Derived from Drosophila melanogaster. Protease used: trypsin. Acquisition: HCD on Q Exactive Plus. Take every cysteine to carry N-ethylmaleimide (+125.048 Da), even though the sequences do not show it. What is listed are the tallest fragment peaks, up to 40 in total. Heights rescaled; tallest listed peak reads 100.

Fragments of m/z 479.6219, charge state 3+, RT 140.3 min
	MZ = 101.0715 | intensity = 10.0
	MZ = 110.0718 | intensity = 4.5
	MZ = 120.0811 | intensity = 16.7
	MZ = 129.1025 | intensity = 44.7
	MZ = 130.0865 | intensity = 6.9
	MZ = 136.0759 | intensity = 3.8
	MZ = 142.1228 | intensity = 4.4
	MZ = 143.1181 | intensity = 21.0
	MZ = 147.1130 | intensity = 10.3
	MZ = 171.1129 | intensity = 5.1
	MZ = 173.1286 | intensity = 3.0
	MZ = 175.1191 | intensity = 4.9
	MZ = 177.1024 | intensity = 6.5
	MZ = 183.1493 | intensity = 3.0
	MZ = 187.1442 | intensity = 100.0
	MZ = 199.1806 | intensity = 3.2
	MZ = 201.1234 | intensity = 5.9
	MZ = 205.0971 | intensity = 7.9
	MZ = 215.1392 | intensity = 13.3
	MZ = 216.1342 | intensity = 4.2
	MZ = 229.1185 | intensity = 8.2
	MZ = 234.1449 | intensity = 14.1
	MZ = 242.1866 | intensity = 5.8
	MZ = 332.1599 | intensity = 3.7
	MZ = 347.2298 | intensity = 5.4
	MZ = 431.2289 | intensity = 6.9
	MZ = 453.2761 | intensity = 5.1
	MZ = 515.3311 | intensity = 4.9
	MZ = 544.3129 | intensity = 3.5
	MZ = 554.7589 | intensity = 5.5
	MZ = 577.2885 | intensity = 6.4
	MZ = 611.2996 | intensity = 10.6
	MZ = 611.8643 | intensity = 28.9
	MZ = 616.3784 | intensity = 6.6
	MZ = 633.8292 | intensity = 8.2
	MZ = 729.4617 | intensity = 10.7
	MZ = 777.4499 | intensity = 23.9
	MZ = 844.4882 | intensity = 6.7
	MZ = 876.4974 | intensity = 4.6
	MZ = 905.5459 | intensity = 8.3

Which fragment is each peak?
147.11 [y1] | 234.14 [y2] | 347.23 [y3] | 777.45 [y7] | 905.55 [y8] | 453.28 [y8++] | 611.86 [y11++] | 215.14 [b2] | 129.10 [y1-H2O] | 130.09 [y1-NH3] | 216.13 [y2-H2O] | 187.14 [a2] | 143.12 [internal IG-CO] | 171.11 [internal IG] | 173.13 [internal IS-CO] | 177.10 [internal GF-CO] | 201.12 [internal IS] | 205.10 [internal GF] | 242.19 [internal IK] | 332.16 [internal PYA] | 431.23 [internal PYAV] | 544.31 [internal PYAVI] | 120.08 [Imm-F] | 136.08 [Imm-Y]

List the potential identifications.
TIGFIKPYAVISK [99%]
Further peaks fit a co-eluting peptide: IDLTLLNR, charge 2, m/z 479.29; its peaks: 175.12 [y1] | 229.12 [b2] | 515.33 [y4] | 616.38 [y5] | 729.46 [y6] | 844.49 [y7]